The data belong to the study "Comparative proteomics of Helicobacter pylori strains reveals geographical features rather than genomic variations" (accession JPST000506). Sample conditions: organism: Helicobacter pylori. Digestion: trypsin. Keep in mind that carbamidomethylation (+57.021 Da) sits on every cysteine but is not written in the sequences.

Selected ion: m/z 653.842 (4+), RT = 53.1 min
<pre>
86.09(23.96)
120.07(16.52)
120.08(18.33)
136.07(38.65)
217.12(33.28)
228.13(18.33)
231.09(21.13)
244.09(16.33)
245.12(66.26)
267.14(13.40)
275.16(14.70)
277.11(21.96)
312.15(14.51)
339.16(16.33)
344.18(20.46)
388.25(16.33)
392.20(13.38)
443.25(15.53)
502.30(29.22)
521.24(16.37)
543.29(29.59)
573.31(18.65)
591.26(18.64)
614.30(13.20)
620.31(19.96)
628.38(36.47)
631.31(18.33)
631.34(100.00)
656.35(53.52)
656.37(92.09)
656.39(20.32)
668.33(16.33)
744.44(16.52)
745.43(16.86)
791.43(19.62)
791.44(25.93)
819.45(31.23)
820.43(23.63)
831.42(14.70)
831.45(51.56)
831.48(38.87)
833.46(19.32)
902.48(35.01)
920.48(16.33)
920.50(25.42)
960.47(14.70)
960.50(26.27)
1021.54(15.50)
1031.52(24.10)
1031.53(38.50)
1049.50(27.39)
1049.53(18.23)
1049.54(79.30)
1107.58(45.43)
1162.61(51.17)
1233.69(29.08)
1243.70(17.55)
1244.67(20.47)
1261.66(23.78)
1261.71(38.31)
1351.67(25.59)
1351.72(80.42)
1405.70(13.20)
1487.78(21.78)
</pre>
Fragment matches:
y5+ 631.34
b6+ 656.37
y7+ 831.45
b10+ 1162.61
y9+ 1107.58
a6+ 628.38
b8-H2O+ 902.48
b7+ 819.45
b5+ 543.29
y4+ 502.30
a11+ 1233.69
y8+ 960.50
a7+ 791.44
y11+ 1351.67
b9-H2O+ 1031.52
b11+ 1261.66
b13-H2O+ 1487.78
b11-NH3+ 1244.67
int(TEI) 344.18
b10-NH3++ 573.31
b9+ 1049.53
int(PFFE) 521.24
b8+ 920.48
int(TEIV) 443.25
a9+ 1021.54
int(PFF) 392.20
Best hit: LRESGIYTEIVPFFESIENIQK - 99%
Chemical formula: C120H186N28O37
Cleavages seen: 12 of 21
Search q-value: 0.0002
Source protein: GMP synthase [glutamine-hydrolyzing] (guaA, A0AAD1G4B1)
Protein positions: 19-40
Organism: Helicobacter pylori
Precursor neutral mass: 2611.339 Da